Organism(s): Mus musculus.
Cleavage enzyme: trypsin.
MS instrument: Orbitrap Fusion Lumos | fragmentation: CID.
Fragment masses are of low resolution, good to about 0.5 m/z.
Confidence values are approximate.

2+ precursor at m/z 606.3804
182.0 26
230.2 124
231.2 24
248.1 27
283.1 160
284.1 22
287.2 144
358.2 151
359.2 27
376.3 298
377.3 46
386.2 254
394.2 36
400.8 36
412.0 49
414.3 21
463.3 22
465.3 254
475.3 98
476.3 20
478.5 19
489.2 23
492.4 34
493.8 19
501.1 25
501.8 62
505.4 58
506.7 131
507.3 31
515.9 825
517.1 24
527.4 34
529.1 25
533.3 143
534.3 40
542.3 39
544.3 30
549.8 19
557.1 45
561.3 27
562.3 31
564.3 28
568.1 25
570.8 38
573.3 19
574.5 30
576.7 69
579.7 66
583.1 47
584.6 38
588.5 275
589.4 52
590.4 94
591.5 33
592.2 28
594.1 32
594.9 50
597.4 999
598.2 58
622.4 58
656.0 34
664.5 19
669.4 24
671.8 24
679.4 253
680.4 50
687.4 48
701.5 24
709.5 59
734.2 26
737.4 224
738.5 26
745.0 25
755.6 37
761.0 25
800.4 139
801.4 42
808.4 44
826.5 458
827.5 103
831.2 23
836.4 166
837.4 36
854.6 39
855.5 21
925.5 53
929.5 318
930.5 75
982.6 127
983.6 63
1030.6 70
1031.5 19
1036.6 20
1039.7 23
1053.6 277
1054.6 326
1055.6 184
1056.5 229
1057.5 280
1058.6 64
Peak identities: 376.3 is y1 +K(tmt), 475.3 is y2 +V, 622.4 is y3 +F, 679.4 is y4 +G, 826.5 is y5 +F, 925.5 is y6 +V, 287.2 is b1 +(tmt)-G, 386.2 is b2 +V, 533.3 is b3 +F, 590.4 is b4 +G, 737.4 is b5 +F, 836.4 is b6 +V, 505.4 is a3, 358.2 is a2 or y1-H2O, 597.4 is precursor-H2O 2+, 377.3 is y1 13C, 476.3 is y2 13C, 534.3 is b3 13C, 591.5 is b4 13C, 680.4 is y4 13C, 738.5 is b5 13C, 827.5 is y5 13C, 837.4 is b6 13C
Leading candidate: (tmt)-GVFGFVK(tmt) (confidence 99%)
Modifications: a TMT 6/10/11-plex tag on the N-terminus and a TMT 6/10/11-plex tag on K7 | Molecular formula: C54[13C]8H96N10[15N]2O12 | Mass error: -1.4 ppm | Explained intensity: 39% | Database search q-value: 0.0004 | Protein match: Obscurin (Obscn, A2AAJ9)